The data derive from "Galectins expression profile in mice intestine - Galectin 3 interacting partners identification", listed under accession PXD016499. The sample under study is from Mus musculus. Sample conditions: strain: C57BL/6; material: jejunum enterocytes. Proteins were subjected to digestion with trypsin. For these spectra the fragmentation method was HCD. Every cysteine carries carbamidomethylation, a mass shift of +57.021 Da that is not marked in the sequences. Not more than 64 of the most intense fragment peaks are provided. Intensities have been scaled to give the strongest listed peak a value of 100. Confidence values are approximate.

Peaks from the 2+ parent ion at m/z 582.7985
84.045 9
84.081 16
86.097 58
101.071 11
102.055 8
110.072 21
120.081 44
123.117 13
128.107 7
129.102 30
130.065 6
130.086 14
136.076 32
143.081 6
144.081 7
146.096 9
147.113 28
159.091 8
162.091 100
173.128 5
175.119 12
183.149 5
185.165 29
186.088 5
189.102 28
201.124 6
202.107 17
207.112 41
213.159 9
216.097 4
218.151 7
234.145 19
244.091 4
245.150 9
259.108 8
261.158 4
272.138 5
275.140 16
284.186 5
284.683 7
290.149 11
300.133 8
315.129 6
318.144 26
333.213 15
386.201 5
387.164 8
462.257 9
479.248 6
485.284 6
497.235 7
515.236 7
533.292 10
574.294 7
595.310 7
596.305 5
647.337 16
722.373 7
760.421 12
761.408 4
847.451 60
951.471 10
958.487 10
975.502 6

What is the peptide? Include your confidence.
[Acetyl]-FQSLNAEVSK, probability 0.85

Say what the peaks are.
imm E-H2O	84.045
imm K-NH3	84.081
imm L/I	86.097
imm Q	101.071
imm E	102.055
imm F	120.081
y1-H2O	129.102
y1-NH3	130.086
y1	147.113
a1	162.091
internal-SL-CO	173.128
internal-NA	186.088
internal-SL	201.124
internal-QS	216.097
y2	234.145
a2	290.149
b2-H2O	300.133
internal-NAE	315.129
b2	318.144
y3	333.213
internal-SLNA	386.201
b3-H2O	387.164
y4	462.257
y9-H2O 2+	479.248
y5	533.292
y6	647.337
y7	760.421
y8	847.451
y9-NH3	958.487
y9	975.502

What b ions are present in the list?
b2.

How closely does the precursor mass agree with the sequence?
Referenced to the computed m/z of 582.7984, the error is +0.2 ppm.

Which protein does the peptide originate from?
Leukocyte elastase inhibitor A (Serpinb1a, Q9D154), residues 70 to 79.

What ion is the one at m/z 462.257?
m/z 462.257: y4, the last 4 residues (EVSK), charge 1+.